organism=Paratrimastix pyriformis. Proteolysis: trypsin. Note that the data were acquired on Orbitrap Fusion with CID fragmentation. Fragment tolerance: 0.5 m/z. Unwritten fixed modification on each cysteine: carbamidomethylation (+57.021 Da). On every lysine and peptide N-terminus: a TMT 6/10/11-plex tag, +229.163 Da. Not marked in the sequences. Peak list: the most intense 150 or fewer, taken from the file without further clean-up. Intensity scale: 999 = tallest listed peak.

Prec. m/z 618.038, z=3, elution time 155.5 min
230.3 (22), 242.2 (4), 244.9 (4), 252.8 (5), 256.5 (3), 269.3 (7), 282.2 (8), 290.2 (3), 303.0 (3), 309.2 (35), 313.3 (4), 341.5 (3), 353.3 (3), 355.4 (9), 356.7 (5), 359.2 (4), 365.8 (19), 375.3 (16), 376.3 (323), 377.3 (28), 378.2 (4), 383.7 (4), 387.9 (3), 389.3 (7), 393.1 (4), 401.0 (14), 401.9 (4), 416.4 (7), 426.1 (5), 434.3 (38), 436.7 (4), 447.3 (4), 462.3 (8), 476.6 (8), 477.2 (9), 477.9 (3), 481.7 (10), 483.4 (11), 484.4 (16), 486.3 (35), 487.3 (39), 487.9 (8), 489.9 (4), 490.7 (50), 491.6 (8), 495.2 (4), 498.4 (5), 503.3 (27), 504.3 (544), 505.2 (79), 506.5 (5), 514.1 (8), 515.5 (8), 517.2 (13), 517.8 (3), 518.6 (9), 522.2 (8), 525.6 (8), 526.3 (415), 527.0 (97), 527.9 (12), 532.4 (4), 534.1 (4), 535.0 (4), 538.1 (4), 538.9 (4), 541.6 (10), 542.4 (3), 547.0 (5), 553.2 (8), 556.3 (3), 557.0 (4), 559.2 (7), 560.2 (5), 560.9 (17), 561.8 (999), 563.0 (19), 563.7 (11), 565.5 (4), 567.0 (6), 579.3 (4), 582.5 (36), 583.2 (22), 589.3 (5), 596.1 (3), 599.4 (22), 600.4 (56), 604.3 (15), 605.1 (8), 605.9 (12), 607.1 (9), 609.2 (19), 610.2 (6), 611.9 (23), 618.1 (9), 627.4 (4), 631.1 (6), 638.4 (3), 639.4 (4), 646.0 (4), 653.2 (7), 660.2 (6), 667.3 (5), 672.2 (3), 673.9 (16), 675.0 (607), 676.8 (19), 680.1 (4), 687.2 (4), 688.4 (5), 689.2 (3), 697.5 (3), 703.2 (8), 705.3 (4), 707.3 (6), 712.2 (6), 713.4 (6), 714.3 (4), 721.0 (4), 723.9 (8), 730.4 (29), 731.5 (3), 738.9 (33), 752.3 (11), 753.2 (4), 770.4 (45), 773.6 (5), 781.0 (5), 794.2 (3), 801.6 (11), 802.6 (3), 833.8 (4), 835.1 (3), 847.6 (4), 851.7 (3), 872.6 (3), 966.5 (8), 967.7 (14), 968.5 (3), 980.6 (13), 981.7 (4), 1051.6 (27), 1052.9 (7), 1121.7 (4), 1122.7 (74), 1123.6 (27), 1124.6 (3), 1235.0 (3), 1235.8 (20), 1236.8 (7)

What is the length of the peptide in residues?
Number of residues: 12.

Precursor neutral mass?
Take the m/z, subtract 1.00728, multiply what remains by 3, and you get 1851.092 Da.

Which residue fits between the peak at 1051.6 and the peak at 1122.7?
The distance between the peaks is 71.1, which fits the residue mass of alanine (A), 71.0.

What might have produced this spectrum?
#1 YETFPLAALLQK, probability 99%

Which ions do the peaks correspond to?
y3 2+ = 309.2, y1 = 376.3, y1 isotope = 377.3, b5 2+ = 434.3, y2-H2O = 486.3, y2-NH3 = 487.3, b6 2+ = 490.7, y2 = 504.3, y2 isotope = 505.2, b7 2+ = 526.3, b8 2+ = 561.8, y3-H2O = 599.4, y3-NH3 = 600.4, b10 2+ = 675.0, b11 2+ = 738.9, b4 = 770.4, b7 = 1051.6, b8 = 1122.7, b8 isotope = 1123.6